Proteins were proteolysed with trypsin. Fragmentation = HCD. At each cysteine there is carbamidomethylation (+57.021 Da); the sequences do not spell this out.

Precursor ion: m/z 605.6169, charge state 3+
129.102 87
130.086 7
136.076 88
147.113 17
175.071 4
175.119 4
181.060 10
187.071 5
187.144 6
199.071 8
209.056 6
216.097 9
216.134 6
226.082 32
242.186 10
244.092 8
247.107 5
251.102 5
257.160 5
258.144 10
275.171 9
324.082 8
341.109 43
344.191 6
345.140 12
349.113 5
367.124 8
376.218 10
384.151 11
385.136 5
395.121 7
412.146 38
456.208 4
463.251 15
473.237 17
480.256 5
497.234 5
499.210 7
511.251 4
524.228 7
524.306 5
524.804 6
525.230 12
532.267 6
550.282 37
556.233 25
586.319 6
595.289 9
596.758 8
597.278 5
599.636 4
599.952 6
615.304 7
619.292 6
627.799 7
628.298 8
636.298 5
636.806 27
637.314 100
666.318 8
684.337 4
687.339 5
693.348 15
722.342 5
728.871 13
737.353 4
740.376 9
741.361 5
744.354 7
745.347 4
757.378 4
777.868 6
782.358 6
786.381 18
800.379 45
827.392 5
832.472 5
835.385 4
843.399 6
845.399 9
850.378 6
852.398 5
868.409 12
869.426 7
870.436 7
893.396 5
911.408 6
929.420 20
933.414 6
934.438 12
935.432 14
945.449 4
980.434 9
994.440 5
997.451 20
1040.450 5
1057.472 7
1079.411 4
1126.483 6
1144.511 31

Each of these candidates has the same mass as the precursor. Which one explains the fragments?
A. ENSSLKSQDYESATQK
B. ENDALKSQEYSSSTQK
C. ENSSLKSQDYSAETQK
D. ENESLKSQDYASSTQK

Result: B, ENDALKSQEYSSSTQK. The number of matched b and y ions is 6 for A, 16 for B, 6 for C and 8 for D.

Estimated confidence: confident
Peaks accounted for: y1-H2O at 129.102 | y1-NH3 at 130.086 | immonium Y at 136.076 | y1 at 147.113 | internal-SS at 175.071 | internal-DA at 187.071 | a2 at 216.097 | internal-KS at 216.134 | b2-H2O at 226.082 | internal-LK at 242.186 | b2 at 244.092 | internal-YS at 251.102 | y2-H2O at 257.160 | y2-NH3 at 258.144 | y2 at 275.171 | b3-H2O at 341.109 | internal-KSQ at 344.191 | internal-SQE at 345.140 | y3 at 376.218 | b4-H2O at 412.146 | y8-H2O(2+) at 456.208 | y4 at 463.251 | internal-KSQE at 473.237 | b5-H2O at 525.230 | y5-H2O at 532.267 | y5 at 550.282 | y11-H2O(2+) at 627.799 | y11-NH3(2+) at 628.298 | y11(2+) at 636.806 | y6 at 637.314 | y12-H2O(2+) at 684.337 | y12(2+) at 693.348 | y13(2+) at 728.871 | y14-NH3(2+) at 777.868 | y14(2+) at 786.381 | y7 at 800.379 | y15(2+) at 843.399 | b8-H2O at 868.409 | y8-H2O at 911.408 | y8 at 929.420 | b9-H2O at 997.451 | y9-NH3 at 1040.450 | y9 at 1057.472 | y10 at 1144.511